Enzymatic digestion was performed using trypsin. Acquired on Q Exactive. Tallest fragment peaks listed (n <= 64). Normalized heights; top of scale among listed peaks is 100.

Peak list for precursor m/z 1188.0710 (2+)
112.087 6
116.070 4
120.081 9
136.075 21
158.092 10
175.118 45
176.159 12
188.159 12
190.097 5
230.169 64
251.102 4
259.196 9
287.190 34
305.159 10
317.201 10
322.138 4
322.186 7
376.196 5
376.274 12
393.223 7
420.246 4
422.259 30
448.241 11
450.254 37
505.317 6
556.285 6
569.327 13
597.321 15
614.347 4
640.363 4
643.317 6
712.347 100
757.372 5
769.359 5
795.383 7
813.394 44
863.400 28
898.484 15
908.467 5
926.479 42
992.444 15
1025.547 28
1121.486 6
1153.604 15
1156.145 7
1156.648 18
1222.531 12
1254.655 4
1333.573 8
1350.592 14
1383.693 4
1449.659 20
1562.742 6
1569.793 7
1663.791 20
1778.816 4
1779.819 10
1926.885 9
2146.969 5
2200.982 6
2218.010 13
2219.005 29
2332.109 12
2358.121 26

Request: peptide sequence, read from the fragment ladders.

Precursor m/z 1188.0710, charge 2+, neutral mass 2374.127 Da.

Series: y; read from: C-terminus; start: water plus a proton (19.018):
y1 175.118: +156.100 = R
y2 322.186: +147.068 = F
y3 393.223: +71.037 = A
y4 556.285: +163.062 = Y
y5 643.317: +87.032 = S
y7 863.400: +220.083 = a gap that could be G + Y
y8 992.444: +129.044 = E
y9 1121.486: +129.042 = E
y10 1222.531: +101.045 = T
y11 1350.592: +128.061 = Q
y12 1449.659: +99.067 = V
y13 1562.742: +113.083 = L/I
y14 1663.791: +101.049 = T
y15 1778.816: +115.025 = D
From the last y ion to the whole peptide (MH+): 596.32 = residues left unassigned

b series, read from the N-terminus, beginning at a proton (1.007):
b1 287.190: +286.183 = G with the terminal +229.16
b2 450.254: +163.064 = Y
b3 597.321: +147.067 = F
b4 712.347: +115.026 = D
b5 813.394: +101.047 = T
b6 926.479: +113.085 = L/I
b7 1025.547: +99.068 = V
b8 1153.604: +128.057 = Q
b9 1254.655: +101.051 = T
b10 1383.693: +129.038 = E

Partial sequence: [TMT6plex]-GYFDTLVQTEE[220.083 Da]SYAFR. Leu and Ile weigh the same, so both are written L.

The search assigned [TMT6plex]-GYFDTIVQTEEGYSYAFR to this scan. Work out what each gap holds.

220.083 = GY (calculated 220.085)
The whole peptide comes to 2374.132 Da, against 2374.127 measured.

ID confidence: confident, 99%
Fragment assignments: 112.087 [R-NH3 immonium], 120.081 [F immonium], 136.075 [Y immonium], 158.092 [y1-NH3], 175.118 [y1], 230.169 [intact tag], 251.102 [int. YS], 259.196 [a1], 287.190 [b1], 305.159 [y2-NH3], 322.138 [int. SYA], 322.186 [y2], 376.196 [y3-NH3], 393.223 [y3], 422.259 [a2], 450.254 [b2], 556.285 [y4], 569.327 [a3], 597.321 [b3], 643.317 [y5], 712.347 [b4], 795.383 [b5-H2O], 813.394 [b5], 863.400 [y7], 898.484 [a6], 908.467 [b6-H2O], 926.479 [b6], 992.444 [y8], 1025.547 [b7], 1121.486 [y9], 1153.604 [b8], 1222.531 [y10], 1254.655 [b9], 1333.573 [y11-NH3], 1350.592 [y11], 1383.693 [b10], 1449.659 [y12], 1562.742 [y13], 1663.791 [y14], 1778.816 [y15]